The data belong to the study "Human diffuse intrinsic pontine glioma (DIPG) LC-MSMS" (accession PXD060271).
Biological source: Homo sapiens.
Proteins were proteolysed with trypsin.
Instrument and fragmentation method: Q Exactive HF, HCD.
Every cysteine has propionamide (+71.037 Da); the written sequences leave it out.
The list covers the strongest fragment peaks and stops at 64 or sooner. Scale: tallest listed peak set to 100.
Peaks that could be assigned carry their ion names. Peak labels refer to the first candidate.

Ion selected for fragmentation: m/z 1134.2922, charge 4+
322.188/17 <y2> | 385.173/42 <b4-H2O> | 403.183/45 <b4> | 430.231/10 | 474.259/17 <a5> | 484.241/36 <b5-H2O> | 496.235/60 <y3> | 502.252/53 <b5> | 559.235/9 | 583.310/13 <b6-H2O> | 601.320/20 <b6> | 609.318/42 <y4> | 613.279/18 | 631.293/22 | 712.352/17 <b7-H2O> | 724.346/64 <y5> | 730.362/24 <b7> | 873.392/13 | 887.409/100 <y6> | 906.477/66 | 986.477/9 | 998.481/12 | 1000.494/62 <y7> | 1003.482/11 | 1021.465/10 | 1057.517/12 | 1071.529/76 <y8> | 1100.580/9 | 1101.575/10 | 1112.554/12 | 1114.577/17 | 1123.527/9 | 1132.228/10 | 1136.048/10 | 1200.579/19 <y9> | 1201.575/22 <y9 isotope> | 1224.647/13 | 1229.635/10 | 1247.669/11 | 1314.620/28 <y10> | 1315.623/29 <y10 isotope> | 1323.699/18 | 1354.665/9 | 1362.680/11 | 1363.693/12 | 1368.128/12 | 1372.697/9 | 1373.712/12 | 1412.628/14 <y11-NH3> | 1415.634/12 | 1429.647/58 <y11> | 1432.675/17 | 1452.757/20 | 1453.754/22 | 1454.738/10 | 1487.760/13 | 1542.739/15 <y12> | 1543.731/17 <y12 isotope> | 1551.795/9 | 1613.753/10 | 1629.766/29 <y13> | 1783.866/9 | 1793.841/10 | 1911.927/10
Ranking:
* VSDTVVEPYNATLSVHQLVENTDETYSIDNEALYDICFR 90%
Mods: only the fixed ones
Formula: C198H301N49O71S
Theoretical neutral mass: 4533.1170 Da
Share of listed intensity explained: 64%
Bonds covered: 16 of 38
Protein: Tubulin beta-2A chain (TUBB2A, Q13885)
Position in protein: 175-213
Order not shown by the fragments: V1-T4, P8-Y26, F38-R39